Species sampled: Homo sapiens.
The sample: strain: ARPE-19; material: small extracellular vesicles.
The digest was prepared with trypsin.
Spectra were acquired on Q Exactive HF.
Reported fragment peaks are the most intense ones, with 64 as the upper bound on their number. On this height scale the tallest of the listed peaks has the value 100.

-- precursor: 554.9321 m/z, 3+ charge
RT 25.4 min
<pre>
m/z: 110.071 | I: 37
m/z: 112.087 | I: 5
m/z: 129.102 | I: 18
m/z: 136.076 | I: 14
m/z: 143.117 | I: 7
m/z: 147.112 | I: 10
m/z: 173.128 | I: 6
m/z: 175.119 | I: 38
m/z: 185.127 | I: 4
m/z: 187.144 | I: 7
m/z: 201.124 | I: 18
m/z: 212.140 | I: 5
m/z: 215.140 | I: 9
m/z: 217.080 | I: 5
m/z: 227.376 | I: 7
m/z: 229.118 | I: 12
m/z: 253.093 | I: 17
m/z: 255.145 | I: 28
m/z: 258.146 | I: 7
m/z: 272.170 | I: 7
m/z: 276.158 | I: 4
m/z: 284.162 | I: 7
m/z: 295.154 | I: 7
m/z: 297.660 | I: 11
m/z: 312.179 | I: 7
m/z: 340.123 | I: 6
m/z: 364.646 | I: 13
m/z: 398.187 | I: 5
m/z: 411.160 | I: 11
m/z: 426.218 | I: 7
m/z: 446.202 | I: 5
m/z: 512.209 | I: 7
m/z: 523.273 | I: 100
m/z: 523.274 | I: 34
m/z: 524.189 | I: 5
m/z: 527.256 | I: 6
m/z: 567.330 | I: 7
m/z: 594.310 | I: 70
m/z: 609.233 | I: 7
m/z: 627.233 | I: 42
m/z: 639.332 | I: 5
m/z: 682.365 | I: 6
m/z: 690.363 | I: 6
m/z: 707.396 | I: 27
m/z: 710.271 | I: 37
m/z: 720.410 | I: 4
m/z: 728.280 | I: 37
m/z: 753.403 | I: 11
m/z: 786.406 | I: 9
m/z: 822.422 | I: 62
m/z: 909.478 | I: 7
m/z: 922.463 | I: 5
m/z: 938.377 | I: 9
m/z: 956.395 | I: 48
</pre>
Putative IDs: {"HDSATDTIDIAPNHR": "99%"}
Mods: none; Elemental formula: C68H107N23O26; Error: -0.8 ppm; Share of listed intensity explained: 67%; Precursor neutral mass: 1661.774 Da; Residues the ladder does not order: H1-D2
Interpreted peaks:
594.310	y5
822.422	y7
956.395	b9
627.233	b6
175.119	y1
110.071	imm. H
710.271	b7-H2O
728.280	b7
523.274	y4
707.396	y6
201.124	int(ID-CO)
253.093	b2
364.646	b7++
229.118	int(ID)
411.160	b4
297.660	y5++
215.140	int(TI)
938.377	b9-H2O
512.209	b5
295.154	y2-NH3
426.218	y3
187.144	int(TI-CO)
609.233	b6-H2O
312.179	y2
340.123	b3
690.363	y6-NH3
112.087	imm. R-NH3
217.080	int(TD)
185.127	int(IA)